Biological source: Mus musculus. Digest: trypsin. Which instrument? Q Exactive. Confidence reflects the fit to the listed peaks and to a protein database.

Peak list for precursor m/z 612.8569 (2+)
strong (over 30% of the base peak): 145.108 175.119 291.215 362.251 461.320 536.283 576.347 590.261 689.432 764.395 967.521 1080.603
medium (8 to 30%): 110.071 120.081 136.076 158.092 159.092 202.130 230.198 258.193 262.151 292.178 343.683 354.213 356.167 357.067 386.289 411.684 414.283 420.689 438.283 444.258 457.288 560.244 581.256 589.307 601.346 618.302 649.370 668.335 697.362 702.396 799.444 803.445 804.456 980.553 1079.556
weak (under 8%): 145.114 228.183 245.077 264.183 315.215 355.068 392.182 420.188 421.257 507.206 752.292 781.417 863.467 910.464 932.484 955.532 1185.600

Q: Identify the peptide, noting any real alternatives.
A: (itraq4)-LYDIDVAK(itraq4) (0.99)

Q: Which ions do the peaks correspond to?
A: y1 291.215, intact tag 145.108, b3 536.283, y2 362.251, y3 461.320, b5 764.395, y5 689.432, y4 576.347, y7 967.521, b1 258.193, y6 804.456, imm Y 136.076, a1 230.198, b4 649.370, YDI internal 392.182, b2 421.257, b6 863.467, YDID internal 507.206

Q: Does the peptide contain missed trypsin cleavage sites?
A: There are none.

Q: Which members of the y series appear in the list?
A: y1, y2, y3, y4, y5, y6 and y7.